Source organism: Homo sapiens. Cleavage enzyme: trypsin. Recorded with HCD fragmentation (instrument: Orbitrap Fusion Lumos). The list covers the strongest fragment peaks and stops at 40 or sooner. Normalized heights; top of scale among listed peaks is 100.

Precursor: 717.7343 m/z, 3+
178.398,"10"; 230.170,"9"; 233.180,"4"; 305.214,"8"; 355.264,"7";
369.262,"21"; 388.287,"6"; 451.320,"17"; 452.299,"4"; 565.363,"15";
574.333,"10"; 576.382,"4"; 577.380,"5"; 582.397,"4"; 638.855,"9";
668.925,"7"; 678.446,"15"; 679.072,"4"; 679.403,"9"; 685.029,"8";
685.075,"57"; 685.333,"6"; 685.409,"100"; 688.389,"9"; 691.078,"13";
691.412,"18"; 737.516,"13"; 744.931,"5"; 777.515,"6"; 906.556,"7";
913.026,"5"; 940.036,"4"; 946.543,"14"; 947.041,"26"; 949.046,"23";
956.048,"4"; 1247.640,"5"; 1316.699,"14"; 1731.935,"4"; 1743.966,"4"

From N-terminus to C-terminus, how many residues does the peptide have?
10 residues in total.

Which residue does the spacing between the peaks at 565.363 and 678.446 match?
With a residue mass of 113.084, leucine or isoleucine (L/I) matches the gap of 113.083.

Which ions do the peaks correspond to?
[(451.320, "y1 +K(tmtpro)"), (565.363, "y2 +N"), (678.446, "y3 +L"), (777.515, "y4 +V"), (906.556, "y5 +E"), (737.516, "b1 +(tmtpro)-K(tmtpro)"), (369.262, "b1 2+"), (1316.699, "y9-H3PO4"), (452.299, "b3-H3PO4 2+"), (574.333, "b5-H3PO4 2+"), (638.855, "b6-H3PO4 2+"), (688.389, "b7-H3PO4 2+"), (744.931, "b8-H3PO4 2+"), (685.075, "parent-H3PO4 3+"), (305.214, "whole tag"), (685.409, "parent-H3PO4 3+ isotope")]

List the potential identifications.
(tmtpro)-K(tmtpro)PS(ph)EDEVLNK(tmtpro) - high